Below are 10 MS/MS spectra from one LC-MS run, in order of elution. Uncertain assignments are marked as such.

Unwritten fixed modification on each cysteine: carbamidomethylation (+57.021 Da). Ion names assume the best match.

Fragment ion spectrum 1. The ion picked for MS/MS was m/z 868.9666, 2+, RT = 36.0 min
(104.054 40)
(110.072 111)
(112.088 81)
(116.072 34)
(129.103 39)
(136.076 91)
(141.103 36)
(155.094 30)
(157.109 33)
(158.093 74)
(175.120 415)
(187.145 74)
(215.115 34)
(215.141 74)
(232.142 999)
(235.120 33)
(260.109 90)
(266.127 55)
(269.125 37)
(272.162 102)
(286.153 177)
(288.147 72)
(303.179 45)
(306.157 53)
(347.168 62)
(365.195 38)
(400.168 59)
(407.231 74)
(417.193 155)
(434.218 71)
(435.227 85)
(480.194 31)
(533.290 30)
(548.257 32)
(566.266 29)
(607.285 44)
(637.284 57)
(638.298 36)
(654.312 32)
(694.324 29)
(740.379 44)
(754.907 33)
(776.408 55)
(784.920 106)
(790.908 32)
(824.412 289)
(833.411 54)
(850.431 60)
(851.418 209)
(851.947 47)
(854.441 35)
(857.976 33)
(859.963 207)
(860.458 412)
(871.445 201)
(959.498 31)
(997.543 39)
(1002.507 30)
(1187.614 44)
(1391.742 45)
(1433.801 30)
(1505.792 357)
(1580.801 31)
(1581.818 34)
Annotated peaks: no ion series assigned
Peptide: not identified

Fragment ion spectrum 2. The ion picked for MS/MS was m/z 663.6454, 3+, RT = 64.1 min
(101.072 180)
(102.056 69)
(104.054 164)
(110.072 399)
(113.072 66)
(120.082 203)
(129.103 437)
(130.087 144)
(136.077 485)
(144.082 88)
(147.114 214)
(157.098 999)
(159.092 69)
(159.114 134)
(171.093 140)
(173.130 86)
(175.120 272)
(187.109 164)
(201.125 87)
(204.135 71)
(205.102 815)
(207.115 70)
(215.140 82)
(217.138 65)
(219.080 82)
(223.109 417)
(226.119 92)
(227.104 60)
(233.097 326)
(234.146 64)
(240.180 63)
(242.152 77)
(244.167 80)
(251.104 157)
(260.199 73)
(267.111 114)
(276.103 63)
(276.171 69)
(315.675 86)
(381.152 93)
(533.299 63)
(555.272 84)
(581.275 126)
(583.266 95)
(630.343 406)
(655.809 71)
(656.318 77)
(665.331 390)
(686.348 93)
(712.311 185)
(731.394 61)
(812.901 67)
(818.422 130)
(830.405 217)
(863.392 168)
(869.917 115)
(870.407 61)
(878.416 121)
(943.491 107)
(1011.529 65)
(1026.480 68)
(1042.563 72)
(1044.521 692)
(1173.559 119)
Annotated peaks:
| m/z | ion |
|---|---|
| 101.072 | imm(Q) |
| 102.056 | imm(E) |
| 104.054 | imm(M) |
| 110.072 | imm(H) |
| 175.120 | y1 |
| 205.102 | a2 |
| 233.097 | b2 |
| 315.675 | y5++ |
| 381.152 | internal NHE |
| 630.343 | y5 |
| 655.809 | y11++ |
| 731.394 | y6 |
| 812.901 | y14++ |
| 818.422 | y7 |
| 878.416 | y15++ |
| 1044.521 | y9 |
| 1173.559 | y10 |
Peptide: TMMSLNHEPESTPMQVR via the M+1 peak
Probability: 0.99
Mods: none; Bond coverage: 9 of 16; Residues whose order the peaks leave open: T1-M2, S4-N6, P9-E10, P13-V16

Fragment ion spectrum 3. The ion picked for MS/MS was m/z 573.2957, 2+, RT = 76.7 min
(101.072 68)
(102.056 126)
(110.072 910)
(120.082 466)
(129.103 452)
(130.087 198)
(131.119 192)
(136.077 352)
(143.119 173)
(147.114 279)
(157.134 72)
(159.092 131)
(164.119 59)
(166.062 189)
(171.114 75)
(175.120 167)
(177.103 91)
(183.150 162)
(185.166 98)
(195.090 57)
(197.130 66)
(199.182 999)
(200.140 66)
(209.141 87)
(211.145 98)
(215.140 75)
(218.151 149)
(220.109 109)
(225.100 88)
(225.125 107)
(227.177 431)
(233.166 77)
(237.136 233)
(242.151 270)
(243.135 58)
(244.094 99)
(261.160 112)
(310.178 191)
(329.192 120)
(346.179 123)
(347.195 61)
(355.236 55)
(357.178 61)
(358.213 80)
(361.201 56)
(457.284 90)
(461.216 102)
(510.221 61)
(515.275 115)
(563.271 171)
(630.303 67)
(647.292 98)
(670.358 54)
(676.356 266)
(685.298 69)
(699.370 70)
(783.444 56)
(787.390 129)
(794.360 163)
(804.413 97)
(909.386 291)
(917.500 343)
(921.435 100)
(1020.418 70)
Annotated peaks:
| m/z | ion |
|---|---|
| 102.056 | imm(E) |
| 143.119 | a2 |
| 159.092 | imm(W) |
| 171.114 | b2 |
| 175.120 | y1 |
| 329.192 | y3 |
| 515.275 | y4 |
| 563.271 | parent-NH3++ |
| 630.303 | y5 |
Peptide: GLENVDWPGR via the M+3 peak
Probability: 0.55
Competing matches: KAFITCYNK via the M+1 peak, probability 0.10; another sequence or form, probability 0.35
The evidence is split between these peptides.

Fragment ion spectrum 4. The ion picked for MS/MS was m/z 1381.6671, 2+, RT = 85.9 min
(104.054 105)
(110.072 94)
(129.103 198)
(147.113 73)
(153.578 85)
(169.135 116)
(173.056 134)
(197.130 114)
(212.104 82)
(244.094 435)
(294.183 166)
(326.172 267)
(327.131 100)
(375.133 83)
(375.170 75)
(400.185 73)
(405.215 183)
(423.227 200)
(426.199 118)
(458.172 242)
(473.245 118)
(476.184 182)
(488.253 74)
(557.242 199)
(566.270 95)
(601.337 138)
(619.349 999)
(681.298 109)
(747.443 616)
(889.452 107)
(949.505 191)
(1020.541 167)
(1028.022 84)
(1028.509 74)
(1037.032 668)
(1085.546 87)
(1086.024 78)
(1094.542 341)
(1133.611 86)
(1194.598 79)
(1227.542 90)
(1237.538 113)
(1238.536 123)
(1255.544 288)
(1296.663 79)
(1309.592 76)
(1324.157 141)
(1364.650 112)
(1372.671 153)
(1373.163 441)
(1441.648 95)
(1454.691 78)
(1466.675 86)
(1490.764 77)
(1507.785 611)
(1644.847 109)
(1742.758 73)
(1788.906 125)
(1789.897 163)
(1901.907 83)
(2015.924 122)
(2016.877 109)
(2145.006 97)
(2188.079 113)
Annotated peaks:
| m/z | ion |
|---|---|
| 104.054 | imm(M) |
| 110.072 | imm(H) |
| 129.103 | y1-H2O |
| 147.113 | y1 |
| 169.135 | internal PV-CO |
| 173.056 | b2 |
| 197.130 | internal PV |
| 212.104 | internal PN |
| 244.094 | b3 |
| 294.183 | y2 |
| 326.172 | internal PVE |
| 375.133 | b4 |
| 375.170 | internal PNY |
| 400.185 | internal N(deam)GNL |
| 405.215 | y3-H2O |
| 423.227 | y3 |
| 458.172 | b5-H2O |
| 473.245 | internal PVEF |
| 476.184 | b5 |
| 488.253 | internal PNYL |
| 557.242 | b6-H2O |
| 601.337 | y5-H2O |
| 619.349 | y5 |
| 747.443 | y6 |
| 949.505 | y8 |
| 1020.541 | y9 |
| 1028.022 | y19-H2O++ |
| 1028.509 | y19-NH3++ |
| 1037.032 | y19++ |
| 1085.546 | y20-H2O++ |
| 1086.024 | y20-NH3++ |
| 1094.542 | y20++ |
| 1194.598 | y22++ |
| 1227.542 | a13 |
| 1237.538 | b13-H2O |
| 1238.536 | b13-H2O iso1 |
| 1255.544 | b13 |
| 1324.157 | y25++ |
| 1372.671 | parent-H2O++ |
| 1373.163 | parent-NH3++ |
| 1490.764 | y13-NH3 |
| 1507.785 | y13 |
| 1644.847 | y14 |
| 1788.906 | y16 |
| 1789.897 | y16 iso1 |
| 2188.079 | y20 |
Peptide: DGAMTVN(deam)GNLGSHPNYLASDKPVEFK
Probability: 0.95
Mods: deamidation on N7; Bond coverage: 17 of 25; Residues whose order the peaks leave open: G8-L10, G11-S12, P14-L17, S19-D20, P22-V23

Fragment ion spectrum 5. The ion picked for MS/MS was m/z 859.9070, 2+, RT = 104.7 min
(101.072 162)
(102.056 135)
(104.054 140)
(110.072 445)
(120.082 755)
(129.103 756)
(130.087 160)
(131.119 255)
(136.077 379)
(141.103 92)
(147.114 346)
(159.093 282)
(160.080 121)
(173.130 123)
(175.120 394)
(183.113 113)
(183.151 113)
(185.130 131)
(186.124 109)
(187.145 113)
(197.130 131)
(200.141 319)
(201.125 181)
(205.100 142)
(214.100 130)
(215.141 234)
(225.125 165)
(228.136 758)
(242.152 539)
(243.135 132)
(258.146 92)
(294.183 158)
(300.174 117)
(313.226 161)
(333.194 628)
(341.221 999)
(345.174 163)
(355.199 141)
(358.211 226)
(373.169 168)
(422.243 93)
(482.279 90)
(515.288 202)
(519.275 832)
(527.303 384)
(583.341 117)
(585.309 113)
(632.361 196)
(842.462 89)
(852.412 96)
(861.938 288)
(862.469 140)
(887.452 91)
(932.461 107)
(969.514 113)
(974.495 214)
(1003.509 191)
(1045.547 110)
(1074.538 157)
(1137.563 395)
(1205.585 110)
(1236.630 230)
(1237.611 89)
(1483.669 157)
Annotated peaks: no ion series assigned
Peptide: unidentified

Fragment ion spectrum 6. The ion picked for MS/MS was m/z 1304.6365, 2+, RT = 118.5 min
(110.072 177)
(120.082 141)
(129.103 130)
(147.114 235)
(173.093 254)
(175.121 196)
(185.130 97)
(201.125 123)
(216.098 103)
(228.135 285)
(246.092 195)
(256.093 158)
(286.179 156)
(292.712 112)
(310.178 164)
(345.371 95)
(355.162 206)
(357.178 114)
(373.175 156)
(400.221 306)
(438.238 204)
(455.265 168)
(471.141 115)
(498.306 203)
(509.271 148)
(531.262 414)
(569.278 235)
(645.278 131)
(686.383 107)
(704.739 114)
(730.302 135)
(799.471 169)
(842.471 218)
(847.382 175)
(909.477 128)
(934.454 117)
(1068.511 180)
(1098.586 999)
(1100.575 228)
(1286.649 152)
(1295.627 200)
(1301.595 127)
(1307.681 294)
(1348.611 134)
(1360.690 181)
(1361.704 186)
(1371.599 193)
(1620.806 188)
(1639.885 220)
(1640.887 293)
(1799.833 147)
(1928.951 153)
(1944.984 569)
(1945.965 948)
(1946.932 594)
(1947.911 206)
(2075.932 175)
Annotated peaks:
| m/z | ion |
|---|---|
| 110.072 | imm(H) |
| 129.103 | y1-H2O |
| 147.114 | y1 |
| 173.093 | b2 |
| 286.179 | b3 |
| 373.175 | internal LDGS |
| 400.221 | b4 |
| 498.306 | y4 |
| 531.262 | b5 |
| 645.278 | b6-NH3 |
| 686.383 | y6 |
| 799.471 | y7 |
| 1098.586 | y10 |
| 1944.984 | y18 |
Peptide: TALNMMPLDGSDYVPSDITSHTLK via the M+2 peak
Probability: 0.90
Mods: none; Bond coverage: 10 of 23; Residues whose order the peaks leave open: T1-A2, P7-V14, P15-D17, T19-S20, H21-L23

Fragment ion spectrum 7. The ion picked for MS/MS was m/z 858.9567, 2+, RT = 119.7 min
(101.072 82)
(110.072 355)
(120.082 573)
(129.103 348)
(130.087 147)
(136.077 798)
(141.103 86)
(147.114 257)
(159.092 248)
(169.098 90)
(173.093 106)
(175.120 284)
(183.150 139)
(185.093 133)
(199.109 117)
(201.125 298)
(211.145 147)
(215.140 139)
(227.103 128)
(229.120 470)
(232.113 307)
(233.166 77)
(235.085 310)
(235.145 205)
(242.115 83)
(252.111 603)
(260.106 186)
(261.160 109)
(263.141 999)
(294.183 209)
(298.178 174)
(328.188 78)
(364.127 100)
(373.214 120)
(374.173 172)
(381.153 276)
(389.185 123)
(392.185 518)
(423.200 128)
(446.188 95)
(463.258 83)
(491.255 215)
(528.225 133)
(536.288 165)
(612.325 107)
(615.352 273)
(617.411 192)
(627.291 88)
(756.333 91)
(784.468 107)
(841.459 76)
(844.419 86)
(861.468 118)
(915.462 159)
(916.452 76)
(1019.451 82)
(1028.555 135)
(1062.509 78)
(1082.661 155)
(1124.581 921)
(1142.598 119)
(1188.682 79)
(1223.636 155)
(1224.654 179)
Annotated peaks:
| m/z | ion |
|---|---|
| 110.072 | imm(H) |
| 120.082 | imm(F) |
| 129.103 | y1-H2O |
| 130.087 | y1-NH3 |
| 147.114 | y1 |
| 235.085 | b2-NH3 |
| 252.111 | b2 |
| 294.183 | y2 |
| 364.127 | b3-NH3 |
| 381.153 | b3 |
| 528.225 | b4 |
| 617.411 | y5 |
| 627.291 | b5 |
| 756.333 | b6 |
| 1188.682 | y10 |
Peptide: NHEFVEIETPLLFK via the M+1 peak
Probability: 0.99
Mods: none; Bond coverage: 8 of 13; Residues whose order the peaks leave open: N1-H2, I7-T9, P10-L12

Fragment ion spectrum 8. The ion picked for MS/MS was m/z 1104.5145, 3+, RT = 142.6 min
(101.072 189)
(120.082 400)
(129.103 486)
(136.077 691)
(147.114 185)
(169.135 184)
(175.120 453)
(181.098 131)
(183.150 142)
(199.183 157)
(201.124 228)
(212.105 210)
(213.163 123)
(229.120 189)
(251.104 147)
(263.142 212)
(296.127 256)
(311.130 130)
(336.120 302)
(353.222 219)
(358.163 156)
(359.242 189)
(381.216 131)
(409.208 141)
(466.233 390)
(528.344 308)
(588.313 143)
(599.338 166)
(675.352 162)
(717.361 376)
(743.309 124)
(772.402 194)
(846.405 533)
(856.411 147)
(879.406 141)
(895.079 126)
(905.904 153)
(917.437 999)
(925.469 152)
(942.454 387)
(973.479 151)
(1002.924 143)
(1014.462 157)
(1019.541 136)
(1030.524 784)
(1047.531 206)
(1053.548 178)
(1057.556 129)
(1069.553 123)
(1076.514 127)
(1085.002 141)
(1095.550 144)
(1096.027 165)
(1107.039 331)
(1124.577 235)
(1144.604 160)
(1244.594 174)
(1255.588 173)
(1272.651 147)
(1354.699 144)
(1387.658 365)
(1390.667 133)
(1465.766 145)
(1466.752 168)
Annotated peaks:
| m/z | ion |
|---|---|
| 136.077 | imm(Y) |
| 175.120 | y1 |
| 353.222 | b3-H2O |
| 358.163 | internal IDE |
| 359.242 | y3 |
| 588.313 | y5 |
| 599.338 | b5 |
| 717.361 | y6 |
| 846.405 | y7 |
| 917.437 | y8 |
| 942.454 | b8 |
| 1030.524 | y9 |
| 1255.588 | b11 |
| 1272.651 | y11 |
Peptide: EKLDLDNNPN(deam)TYDYDIDELIAEENDLAR
Probability: 0.75
Competing matches: EKLDLDNNPNTYDYDIDELIAEENDLAR via the M+1 peak, probability 0.10; another sequence or form, probability 0.15
The extra dalton could be deamidation or an isotope peak.

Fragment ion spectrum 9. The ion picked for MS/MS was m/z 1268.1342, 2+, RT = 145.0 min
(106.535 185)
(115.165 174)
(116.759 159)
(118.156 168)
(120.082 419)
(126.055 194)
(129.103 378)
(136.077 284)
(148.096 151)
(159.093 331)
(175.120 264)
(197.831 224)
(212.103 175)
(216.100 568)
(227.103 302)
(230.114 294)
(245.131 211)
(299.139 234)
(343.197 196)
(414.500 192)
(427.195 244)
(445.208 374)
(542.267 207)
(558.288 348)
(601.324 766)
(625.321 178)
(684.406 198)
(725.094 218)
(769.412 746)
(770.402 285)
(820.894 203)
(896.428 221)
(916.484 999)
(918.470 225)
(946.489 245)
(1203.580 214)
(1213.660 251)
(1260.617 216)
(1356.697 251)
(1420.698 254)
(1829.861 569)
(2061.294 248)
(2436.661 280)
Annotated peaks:
| m/z | ion |
|---|---|
| 120.082 | imm(F) |
| 129.103 | y1-H2O |
| 212.103 | internal NP |
| 216.100 | b2 |
| 227.103 | internal PE |
| 230.114 | internal TQ |
| 245.131 | internal FP |
| 299.139 | b3-H2O |
| 343.197 | internal TQL |
| 427.195 | b4-H2O |
| 445.208 | b4 |
| 558.288 | b5 |
| 601.324 | y5 |
| 769.412 | y7 |
| 916.484 | y8 |
| 1213.660 | y11 |
Peptide: NTTQLFPEFENPTVFPAPEIDK via the M+1 peak
Probability: 0.90
Mods: none; Bond coverage: 7 of 21; Residues whose order the peaks leave open: N1-T2, T3-Q4, F6-N11, P12-V14, P16-A17, P18-K22

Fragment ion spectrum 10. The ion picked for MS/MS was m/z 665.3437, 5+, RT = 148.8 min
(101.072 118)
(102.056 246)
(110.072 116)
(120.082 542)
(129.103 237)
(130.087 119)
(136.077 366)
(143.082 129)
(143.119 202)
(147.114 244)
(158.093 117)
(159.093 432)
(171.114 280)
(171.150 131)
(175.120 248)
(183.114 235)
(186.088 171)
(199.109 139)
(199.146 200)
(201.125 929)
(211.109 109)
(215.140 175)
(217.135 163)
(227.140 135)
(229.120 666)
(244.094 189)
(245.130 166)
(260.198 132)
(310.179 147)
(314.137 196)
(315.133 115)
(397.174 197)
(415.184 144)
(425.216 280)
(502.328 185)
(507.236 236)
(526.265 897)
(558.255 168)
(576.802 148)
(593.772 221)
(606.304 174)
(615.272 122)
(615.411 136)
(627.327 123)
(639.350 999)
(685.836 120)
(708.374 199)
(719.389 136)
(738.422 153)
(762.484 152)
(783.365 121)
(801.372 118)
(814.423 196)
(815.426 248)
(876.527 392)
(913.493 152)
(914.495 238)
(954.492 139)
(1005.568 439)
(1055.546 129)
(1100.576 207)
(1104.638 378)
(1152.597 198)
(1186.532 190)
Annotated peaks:
| m/z | ion |
|---|---|
| 101.072 | imm(Q) |
| 102.056 | imm(E) |
| 110.072 | imm(H) |
| 120.082 | imm(F) |
| 136.077 | imm(Y) |
| 158.093 | y1-NH3 |
| 175.120 | y1 |
| 314.137 | internal PTD |
| 315.133 | internal GQE |
| 415.184 | internal TPTD |
| 425.216 | y3 |
| 526.265 | y4 |
| 558.255 | b10++ |
| 576.802 | y10++ |
| 593.772 | b11++ |
| 615.272 | b5 |
| 627.327 | y11++ |
| 639.350 | y5 |
| 685.836 | b13++ |
| 719.389 | y13++ |
| 738.422 | y6 |
| 783.365 | b7-H2O |
| 801.372 | b7 |
| 954.492 | y8 |
| 1055.546 | y9 |
| 1152.597 | y10 |
| 1186.532 | b11 |
Peptide: GFCHLSVGQEAIAVGIENAITPTDTVITSYR via the M+3 peak
Probability: 0.95
Mods: only the fixed ones; Bond coverage: 15 of 30; Residues whose order the peaks leave open: G1-L5, S6-V7, G8-E10, I12-A13, V14-N18, A19-I20, D24-T25, S29-Y30

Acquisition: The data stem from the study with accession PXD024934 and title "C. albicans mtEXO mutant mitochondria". The analysed material came from Candida albicans. Recorded for this sample: material: isolated mitochondria; extract: FASP trypsin digest. The proteins had been digested by trypsin. How were the spectra acquired? On LTQ Orbitrap Elite, using HCD.